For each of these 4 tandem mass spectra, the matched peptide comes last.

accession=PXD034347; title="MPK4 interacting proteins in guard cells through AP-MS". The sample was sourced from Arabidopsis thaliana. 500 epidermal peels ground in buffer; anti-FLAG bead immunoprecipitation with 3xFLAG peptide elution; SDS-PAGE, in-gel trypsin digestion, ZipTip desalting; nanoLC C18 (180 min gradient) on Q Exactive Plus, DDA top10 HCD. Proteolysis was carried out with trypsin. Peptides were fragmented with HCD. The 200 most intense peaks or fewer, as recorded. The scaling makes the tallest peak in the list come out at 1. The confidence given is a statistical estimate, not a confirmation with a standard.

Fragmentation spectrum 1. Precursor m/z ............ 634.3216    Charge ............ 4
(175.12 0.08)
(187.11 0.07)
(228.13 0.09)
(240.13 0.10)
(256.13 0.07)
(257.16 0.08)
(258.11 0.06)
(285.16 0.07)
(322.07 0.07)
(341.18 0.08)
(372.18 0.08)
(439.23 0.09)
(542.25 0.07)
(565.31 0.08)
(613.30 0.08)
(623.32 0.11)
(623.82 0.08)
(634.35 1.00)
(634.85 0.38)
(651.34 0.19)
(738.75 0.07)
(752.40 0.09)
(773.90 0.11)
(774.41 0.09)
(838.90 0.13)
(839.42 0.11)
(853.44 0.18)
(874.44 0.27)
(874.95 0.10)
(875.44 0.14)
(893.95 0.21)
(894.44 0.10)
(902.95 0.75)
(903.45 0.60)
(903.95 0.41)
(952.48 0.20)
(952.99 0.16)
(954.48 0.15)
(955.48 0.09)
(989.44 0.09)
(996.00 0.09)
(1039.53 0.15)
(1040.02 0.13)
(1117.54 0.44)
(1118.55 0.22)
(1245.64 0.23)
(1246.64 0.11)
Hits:
1. ATGGGLSSVGGGSSTIKYTTTSSSSRK	probable, 90%
Bonds covered: 12 of 26
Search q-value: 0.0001
Organism: Homo sapiens
Identified fragments: 651.34 y6, 752.40 y7, 853.44 y8, 954.48 y9, 1117.54 y10, 1245.64 y11, 623.32 y11++, 773.90 y14++, 874.44 y17++, 902.95 y18++, 952.48 y19++, 996.00 y20++, 1039.53 y21++, 893.95 y18-H2O++, 894.44 y18-NH3++, 439.23 b6-H2O, 613.30 b8-H2O, 187.11 SV internal, 228.13 GGL internal, 623.82 y11++ M+1, 774.41 y14++ M+1, 874.95 y17++ M+1, 875.44 y17++ M+2, 903.45 y18++ M+1, 903.95 y18++ M+2, 952.99 y19++ M+1, 955.48 y9 M+1, 1040.02 y21++ M+1, 1118.55 y10 M+1, 1246.64 y11 M+1

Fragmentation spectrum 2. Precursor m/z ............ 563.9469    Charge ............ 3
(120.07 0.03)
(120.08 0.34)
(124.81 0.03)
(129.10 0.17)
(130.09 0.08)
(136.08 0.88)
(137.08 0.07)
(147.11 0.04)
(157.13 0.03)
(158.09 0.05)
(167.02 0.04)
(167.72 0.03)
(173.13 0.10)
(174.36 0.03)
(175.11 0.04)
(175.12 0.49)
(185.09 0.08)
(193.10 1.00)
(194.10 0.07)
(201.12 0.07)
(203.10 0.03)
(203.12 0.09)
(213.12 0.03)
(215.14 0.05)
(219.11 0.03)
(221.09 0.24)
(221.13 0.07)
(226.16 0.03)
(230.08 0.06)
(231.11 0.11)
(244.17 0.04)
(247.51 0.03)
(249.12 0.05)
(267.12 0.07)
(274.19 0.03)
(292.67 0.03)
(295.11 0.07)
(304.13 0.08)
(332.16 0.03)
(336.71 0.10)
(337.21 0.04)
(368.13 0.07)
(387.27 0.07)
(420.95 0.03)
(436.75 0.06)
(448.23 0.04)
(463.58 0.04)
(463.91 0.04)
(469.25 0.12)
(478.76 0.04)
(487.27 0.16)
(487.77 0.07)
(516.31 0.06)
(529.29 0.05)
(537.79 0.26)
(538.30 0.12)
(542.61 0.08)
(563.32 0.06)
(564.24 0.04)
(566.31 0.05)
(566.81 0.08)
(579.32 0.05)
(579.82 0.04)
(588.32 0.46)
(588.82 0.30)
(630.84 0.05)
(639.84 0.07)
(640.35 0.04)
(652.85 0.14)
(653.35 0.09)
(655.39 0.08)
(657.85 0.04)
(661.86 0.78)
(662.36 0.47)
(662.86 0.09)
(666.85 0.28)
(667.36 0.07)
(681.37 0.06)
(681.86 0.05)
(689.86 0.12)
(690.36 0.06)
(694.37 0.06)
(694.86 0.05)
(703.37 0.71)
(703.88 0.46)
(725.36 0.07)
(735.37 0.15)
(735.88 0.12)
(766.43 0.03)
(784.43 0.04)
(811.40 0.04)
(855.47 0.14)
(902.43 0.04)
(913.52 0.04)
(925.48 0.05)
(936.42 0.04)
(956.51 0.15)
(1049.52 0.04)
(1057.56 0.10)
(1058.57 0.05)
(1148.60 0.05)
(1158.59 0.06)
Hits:
1. GYM[Oxidation]FTTTAEREIVR	secure, 99%
Bonds covered: 11 of 13
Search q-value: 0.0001
Identified fragments: 175.12 y1, 274.19 y2, 387.27 y3, 516.31 y4, 336.71 y5++, 436.75 y7++, 487.27 y8++, 537.79 y9++, 588.32 y10++, 661.86 y11++, 735.37 y12++, 221.09 b2, 368.13 b3, 158.09 y1-NH3, 655.39 y5-NH3, 784.43 y6-NH3, 855.47 y7-NH3, 956.51 y8-NH3, 478.76 y8-NH3++, 1057.56 y9-NH3, 1158.59 y10-NH3, 579.32 y10-H2O++, 652.85 y11-H2O++, 703.37 y12-CH4SO++, 304.13 b3-CH4SO, 193.10 a2, 542.61 precursor-CH4SO+++, 175.11 TT-CO internal, 185.09 TT-H2O internal, 203.10 TT internal, 221.13 FT-CO internal, 231.11 FT-H2O internal, 249.12 FT internal, 267.12 M[Oxidation]F-CO internal, 295.11 M[Oxidation]F internal, 120.08 F immonium, 136.08 Y immonium, 137.08 Y immonium M+1, 194.10 a2 M+1, 337.21 y5++ M+1, 487.77 y8++ M+1, 538.30 y9++ M+1, 588.82 y10++ M+1, 653.35 y11-H2O++ M+1, 662.36 y11++ M+1, 662.86 y11++ M+2, 703.88 y12-CH4SO++ M+1, 735.88 y12++ M+1, 1058.57 y9-NH3 M+1

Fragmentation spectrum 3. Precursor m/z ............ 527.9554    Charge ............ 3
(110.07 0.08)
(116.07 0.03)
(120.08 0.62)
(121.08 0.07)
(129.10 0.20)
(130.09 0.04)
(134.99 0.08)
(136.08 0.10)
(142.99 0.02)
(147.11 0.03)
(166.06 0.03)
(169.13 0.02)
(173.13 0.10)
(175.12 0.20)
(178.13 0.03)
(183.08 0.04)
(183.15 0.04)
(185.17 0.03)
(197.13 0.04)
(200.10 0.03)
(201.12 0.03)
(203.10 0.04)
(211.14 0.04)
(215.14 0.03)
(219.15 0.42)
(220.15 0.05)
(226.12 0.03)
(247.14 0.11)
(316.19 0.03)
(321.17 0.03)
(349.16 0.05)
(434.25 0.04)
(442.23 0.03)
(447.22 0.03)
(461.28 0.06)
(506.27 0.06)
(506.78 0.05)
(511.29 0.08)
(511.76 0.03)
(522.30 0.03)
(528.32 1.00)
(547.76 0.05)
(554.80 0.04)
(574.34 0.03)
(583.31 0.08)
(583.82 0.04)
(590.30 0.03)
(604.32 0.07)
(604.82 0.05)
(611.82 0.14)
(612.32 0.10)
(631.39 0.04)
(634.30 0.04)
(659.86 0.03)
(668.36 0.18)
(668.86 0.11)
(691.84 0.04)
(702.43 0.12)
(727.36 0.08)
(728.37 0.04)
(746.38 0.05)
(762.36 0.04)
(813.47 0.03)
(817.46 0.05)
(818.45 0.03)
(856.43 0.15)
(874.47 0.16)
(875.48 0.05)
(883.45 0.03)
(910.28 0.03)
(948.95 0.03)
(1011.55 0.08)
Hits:
1. FVIGGPHGDAGLTGRK	secure, 99%
Bonds covered: 11 of 15
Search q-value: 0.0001
Identified fragments: 147.11 y1, 461.28 y4, 631.39 y6, 702.43 y7, 817.46 y8, 874.47 y9, 1011.55 y10, 506.27 y10++, 554.80 y11++, 583.31 y12++, 668.36 y14++, 247.14 b2, 611.82 b13++, 129.10 y1-H2O, 130.09 y1-NH3, 659.86 y14-NH3++, 219.15 a2, 197.13 LT-H2O internal, 215.14 LT internal, 349.16 GGPH internal, 110.07 H immonium, 120.08 F immonium, 121.08 F immonium M+1, 220.15 a2 M+1, 506.78 y10++ M+1, 583.82 y12++ M+1, 612.32 b13++ M+1, 668.86 y14++ M+1, 875.48 y9 M+1

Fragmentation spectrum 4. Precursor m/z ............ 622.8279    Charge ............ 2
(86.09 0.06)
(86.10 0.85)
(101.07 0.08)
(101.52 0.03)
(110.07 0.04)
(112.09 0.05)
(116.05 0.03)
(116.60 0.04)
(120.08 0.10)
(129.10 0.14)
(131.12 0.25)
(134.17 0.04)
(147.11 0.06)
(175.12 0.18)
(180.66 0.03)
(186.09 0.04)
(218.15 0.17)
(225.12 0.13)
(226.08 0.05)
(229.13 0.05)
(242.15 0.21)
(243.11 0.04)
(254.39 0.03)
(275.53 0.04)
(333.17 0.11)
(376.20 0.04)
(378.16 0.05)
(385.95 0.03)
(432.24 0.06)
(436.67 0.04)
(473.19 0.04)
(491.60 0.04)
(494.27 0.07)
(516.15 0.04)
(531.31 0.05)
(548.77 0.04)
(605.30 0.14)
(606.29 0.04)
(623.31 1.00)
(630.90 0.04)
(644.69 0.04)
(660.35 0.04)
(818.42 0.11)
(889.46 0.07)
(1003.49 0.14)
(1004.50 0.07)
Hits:
1. IQNAGTEVVDAK	secure, 99%
Bonds covered: 9 of 11
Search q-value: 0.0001
Identified fragments: 147.11 y1, 218.15 y2, 333.17 y3, 432.24 y4, 531.31 y5, 660.35 y6, 818.42 y8, 889.46 y9, 1003.49 y10, 242.15 b2, 129.10 y1-H2O, 225.12 b2-NH3, 186.09 NA internal, 243.11 QN internal, 86.10 L/I immonium, 101.07 Q immonium, 1004.50 y10 M+1